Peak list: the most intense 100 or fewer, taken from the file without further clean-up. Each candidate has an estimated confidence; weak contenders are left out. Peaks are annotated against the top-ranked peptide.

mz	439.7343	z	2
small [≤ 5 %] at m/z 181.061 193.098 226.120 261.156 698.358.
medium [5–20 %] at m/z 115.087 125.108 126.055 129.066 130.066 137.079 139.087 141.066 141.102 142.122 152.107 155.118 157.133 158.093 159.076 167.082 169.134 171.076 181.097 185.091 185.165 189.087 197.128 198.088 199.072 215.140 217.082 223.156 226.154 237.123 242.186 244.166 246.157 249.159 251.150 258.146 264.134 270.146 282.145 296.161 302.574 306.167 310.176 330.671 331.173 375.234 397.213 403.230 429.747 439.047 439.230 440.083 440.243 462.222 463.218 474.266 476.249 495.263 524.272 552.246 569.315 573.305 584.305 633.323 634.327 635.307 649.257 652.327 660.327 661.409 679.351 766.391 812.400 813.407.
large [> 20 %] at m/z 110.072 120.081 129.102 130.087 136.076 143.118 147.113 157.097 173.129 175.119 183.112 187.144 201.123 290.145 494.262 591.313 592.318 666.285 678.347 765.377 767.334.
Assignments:
m/z 147.113: y1+ +K
m/z 310.176: y2+ +Y
m/z 397.213: y3+ +S
m/z 494.262: y4+ +P
m/z 591.313: y5+ +P
m/z 296.161: y5++
m/z 678.347: y6+ +S
m/z 765.377: y7+ +S
m/z 201.123: b2+ +LS
m/z 129.102: y1-H2O+
m/z 130.087: y1-NH3+
m/z 476.249: y4-H2O+
m/z 573.305: y5-H2O+
m/z 330.671: y6-H2O++
m/z 183.112: b2-H2O+
m/z 270.146: b3-H2O+
m/z 173.129: a2+
m/z 264.134: internal SPP-H2O
m/z 282.145: internal SPP
m/z 136.076: immonium Y
m/z 137.079: immonium Y iso1
m/z 331.173: y6-H2O++ iso1
m/z 495.263: y4+ iso1
m/z 592.318: y5+ iso1
m/z 679.351: y6+ iso1
Putative IDs:
* LSSPPSYK, probability 99%
Modified residues: none | Molecular formula: C40H63N9O13 | Calculated mass: 877.4545 Da | Matched intensity: 46% | Protein match: Trehalase (GEV33_004509, A0A8J6HRE5) | Location: 309-316 | Protein's organism: Tenebrio molitor | Residues the ladder does not order: none

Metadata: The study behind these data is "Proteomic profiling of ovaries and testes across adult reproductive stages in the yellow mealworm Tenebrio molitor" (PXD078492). The sample comes from Tenebrio molitor. The sample: material: ovary; time: 1 days post-eclosion. Digest: trypsin. Fragmentation was carried out by HCD, with Q Exactive HF as the instrument.